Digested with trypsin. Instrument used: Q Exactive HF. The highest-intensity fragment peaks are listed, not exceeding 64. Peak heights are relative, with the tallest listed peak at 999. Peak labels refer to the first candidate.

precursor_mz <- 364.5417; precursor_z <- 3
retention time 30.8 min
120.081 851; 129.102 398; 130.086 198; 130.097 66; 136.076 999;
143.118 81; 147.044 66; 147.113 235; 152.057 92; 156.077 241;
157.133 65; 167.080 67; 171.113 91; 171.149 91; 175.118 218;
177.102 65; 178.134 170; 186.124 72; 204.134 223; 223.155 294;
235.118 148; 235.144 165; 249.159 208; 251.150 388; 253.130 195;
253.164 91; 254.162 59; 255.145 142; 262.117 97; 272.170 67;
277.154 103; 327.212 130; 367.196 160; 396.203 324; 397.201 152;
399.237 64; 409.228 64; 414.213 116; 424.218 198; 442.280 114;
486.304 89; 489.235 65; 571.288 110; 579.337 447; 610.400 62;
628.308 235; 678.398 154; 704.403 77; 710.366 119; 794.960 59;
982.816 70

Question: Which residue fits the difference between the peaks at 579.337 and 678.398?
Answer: The spacing of 99.061 matches valine (V), whose residue mass is 99.068.

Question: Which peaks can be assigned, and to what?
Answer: 156.077 -> y1 +H; 253.130 -> y2 +P; 409.228 -> y3 +R; 579.337 -> y5 +GI; 678.398 -> y6 +V; 251.150 -> b2 +HL; 414.213 -> b3 +Y; 235.118 -> y2-H2O; 396.203 -> b3-H2O; 223.155 -> a2; 327.212 -> internal-GIR; 136.076 -> imm(Y)

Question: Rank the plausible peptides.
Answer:
- HLYVGIRPH (0.99)

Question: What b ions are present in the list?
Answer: b2 and b3.